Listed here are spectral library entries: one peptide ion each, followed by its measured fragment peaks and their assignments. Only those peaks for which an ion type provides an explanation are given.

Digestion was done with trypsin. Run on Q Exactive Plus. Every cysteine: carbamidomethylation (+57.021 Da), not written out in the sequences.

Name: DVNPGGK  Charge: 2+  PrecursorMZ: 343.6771
70.066 (80) "P immonium", 72.082 (37) "V immonium", 84.082 (38) "K-17 immonium", 87.056 (9) "N immonium", 88.040 (18) "a_1", 101.108 (7) "K immonium", 129.103 (67) "y_1-18", 130.087 (8) "y_1-17", 147.113 (29) "y_1", 186.123 (16) "y_2-18"
187.108 (100) "a_2", 204.134 (8) "y_2", 212.103 (8) "int PGG", 215.102 (18) "b_2", 261.157 (9) "y_3", 358.208 (46) "y_4", 455.224 (7) "y_5-17", 472.252 (37) "y_5"
Conf.: 98%

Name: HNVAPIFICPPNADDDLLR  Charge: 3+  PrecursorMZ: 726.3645
175.119 (3) "y_1", 252.109 (1) "b_2", 260.138 (2) "b_5^2", 351.177 (2) "b_3", 401.287 (3) "y_3", 422.213 (5) "b_4", 446.755 (1) "b_8^2", 516.314 (2) "y_4", 610.249 (1) "int PPNADD", 631.344 (2) "y_5"
632.350 (15) "b_6", 746.359 (1) "y_6", 751.425 (1) "a_7", 779.418 (32) "b_7", 817.398 (2) "y_7", 892.503 (17) "b_8", 931.438 (4) "y_8", 1011.473 (1) "y_9-17", 1028.501 (20) "y_9", 1052.533 (8) "b_9"
1107.536 (3) "y_10-18", 1125.553 (100) "y_10", 1285.580 (8) "y_11"
Conf.: 99%

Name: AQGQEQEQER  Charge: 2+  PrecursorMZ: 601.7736
84.045 (8) "E-18 immonium", 112.088 (13) "R-17 immonium", 157.107 (7) "y_1-18", 172.109 (8) "a_2", 175.119 (98) "y_1", 183.077 (22) "b_2-17", 186.088 (6) "int QG", 200.102 (39) "b_2", 257.126 (9) "b_3", 304.163 (7) "y_2"
432.224 (11) "y_3", 464.712 (6) "y_7-18^2", 561.269 (16) "y_4", 689.324 (23) "y_5", 818.359 (30) "y_6", 1003.446 (100) "y_8"
Conf.: 99%

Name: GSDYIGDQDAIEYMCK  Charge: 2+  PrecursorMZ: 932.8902
136.076 (23) "Y immonium", 260.088 (20) "b_3", 307.141 (18) "y_2", 438.186 (13) "y_3", 601.243 (14) "y_4", 730.288 (23) "y_5", 1029.434 (12) "y_8", 1329.537 (100) "y_11", 1442.634 (17) "y_12"
Conf.: 99%